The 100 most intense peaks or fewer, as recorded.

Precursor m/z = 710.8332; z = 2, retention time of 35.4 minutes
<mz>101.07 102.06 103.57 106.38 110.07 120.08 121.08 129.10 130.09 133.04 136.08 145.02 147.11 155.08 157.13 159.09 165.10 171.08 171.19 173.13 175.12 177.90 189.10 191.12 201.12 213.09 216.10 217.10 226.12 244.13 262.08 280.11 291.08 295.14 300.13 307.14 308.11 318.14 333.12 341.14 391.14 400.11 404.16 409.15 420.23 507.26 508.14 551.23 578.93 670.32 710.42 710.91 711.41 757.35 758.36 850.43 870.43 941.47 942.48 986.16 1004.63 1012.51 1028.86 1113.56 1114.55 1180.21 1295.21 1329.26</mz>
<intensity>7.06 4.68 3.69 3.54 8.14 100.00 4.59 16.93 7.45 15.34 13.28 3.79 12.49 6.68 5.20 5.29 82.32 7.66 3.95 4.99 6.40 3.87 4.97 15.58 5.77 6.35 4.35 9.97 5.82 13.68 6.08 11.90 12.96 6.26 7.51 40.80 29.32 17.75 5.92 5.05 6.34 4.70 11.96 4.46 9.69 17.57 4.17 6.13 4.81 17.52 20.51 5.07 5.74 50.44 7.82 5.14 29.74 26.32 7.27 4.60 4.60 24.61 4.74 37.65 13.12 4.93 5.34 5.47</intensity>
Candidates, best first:
  FC[+57.0215]TAAISYSLC[+57.0215]K - 0.99
Modifications: carbamidomethylation on C2 and carbamidomethylation on C11
Molecular formula: C62H97N15O19S2
Error: -0.6 ppm
Cleavages seen: 10 of 11
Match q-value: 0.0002
Protein: Fanconi anemia group A protein (FANCA, O15360)
Location: 836-847
Order not fixed by the main ion series: F1-C2
Peaks accounted for: 147.11 is y1+, 307.14 is y2+, 420.23 is y3+, 507.26 is y4+, 670.32 is y5+, 757.35 is y6+, 870.43 is y7+, 941.47 is y8+, 1012.51 is y9+, 1113.56 is y10+, 308.11 is b2+, 409.15 is b3+, 551.23 is b5+, 129.10 is y1-H2O+, 130.09 is y1-NH3+, 391.14 is b3-H2O+, 280.11 is a2+, 173.13 is internal IS-CO, 201.12 is internal IS, 226.12 is internal TAA-H2O, 244.13 is internal TAA, 333.12 is internal C[+57.0215]TA, 404.16 is internal C[+57.0215]TAA, 120.08 is imm. F, 133.04 is imm. C(cam), 136.08 is imm. Y, 121.08 is imm. F iso1, 758.36 is y6+ iso1, 942.48 is y8+ iso1, 1114.55 is y10+ iso1

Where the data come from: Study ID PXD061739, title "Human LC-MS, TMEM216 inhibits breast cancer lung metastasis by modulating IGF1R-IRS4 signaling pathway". The origin of the sample is Homo sapiens. Conditions of this sample: strain: 293FT; material: cells; genotype: Flag-TMEM216 expression; treatment: Flag pull-down, bait TMEM216; extract: anti-Flag affinity eluate, SDS-PAGE gel band. Proteolytic enzyme: trypsin. Fragmentation: HCD; instrument: Q Exactive.